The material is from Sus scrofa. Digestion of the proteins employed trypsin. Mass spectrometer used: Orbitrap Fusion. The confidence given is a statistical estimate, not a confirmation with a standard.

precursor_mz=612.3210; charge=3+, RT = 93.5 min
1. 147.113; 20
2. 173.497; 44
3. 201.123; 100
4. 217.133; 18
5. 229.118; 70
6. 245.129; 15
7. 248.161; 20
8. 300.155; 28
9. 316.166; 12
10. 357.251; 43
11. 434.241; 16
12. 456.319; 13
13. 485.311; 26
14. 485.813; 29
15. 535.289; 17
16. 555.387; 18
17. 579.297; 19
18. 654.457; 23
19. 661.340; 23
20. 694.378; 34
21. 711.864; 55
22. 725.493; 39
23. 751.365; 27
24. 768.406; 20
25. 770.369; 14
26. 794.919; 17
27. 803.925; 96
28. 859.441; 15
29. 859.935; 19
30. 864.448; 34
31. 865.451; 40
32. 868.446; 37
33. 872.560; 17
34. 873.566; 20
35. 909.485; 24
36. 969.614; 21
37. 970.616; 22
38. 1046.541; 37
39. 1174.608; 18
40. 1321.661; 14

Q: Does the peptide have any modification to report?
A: Modifications to report: none.

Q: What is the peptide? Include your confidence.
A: VEALTFQHNFLTWTK - 0.99

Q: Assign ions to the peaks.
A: 201.123 is a_2; 803.925 is y_13^2+; 229.118 is b_2; 711.864 is y_11^2+; 868.446 is y_14^2+; 1046.541 is y_8; 300.155 is b_3; 909.485 is y_7; 661.340 is y_10^2+; 768.406 is y_12^2+; 248.161 is y_2; 147.113 is y_1; 859.935 is y_14-NH3^2+; 579.297 is y_9-NH3^2+; 1174.608 is y_9; 535.289 is y_4; 794.919 is y_13-H2O^2+; 434.241 is y_3; 859.441 is y_14-H2O^2+; 1321.661 is y_10